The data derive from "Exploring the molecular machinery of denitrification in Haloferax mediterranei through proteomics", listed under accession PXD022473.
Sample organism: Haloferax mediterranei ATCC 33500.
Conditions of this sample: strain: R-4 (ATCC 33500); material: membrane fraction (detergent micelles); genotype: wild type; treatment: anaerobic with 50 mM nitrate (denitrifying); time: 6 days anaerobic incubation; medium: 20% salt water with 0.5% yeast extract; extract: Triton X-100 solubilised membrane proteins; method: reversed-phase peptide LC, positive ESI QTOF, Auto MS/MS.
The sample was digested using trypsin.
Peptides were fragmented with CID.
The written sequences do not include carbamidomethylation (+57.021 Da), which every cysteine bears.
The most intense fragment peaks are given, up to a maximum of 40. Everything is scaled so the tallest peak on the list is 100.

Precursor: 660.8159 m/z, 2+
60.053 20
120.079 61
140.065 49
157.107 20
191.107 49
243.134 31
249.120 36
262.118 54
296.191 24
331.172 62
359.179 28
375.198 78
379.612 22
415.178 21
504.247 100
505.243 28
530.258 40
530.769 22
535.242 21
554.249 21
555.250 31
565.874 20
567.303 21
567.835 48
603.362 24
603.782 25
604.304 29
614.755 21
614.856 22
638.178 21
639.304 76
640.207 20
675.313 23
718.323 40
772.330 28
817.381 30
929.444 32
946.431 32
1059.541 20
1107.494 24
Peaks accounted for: 718.323 -> y(5)+, 817.381 -> y(6)+ +V, 946.431 -> y(7)+ +E, 1059.541 -> y(8)+ +L, 530.258 -> y(8)++, 262.118 -> b(2)+ +(+43.01)-AF, 375.198 -> b(3)+ +L, 504.247 -> b(4)+ +E, 157.107 -> y(1)-H2O+, 120.079 -> imm(F)
Call: (+43.01)-AFLEVDHYQR
Confidence in the match: very low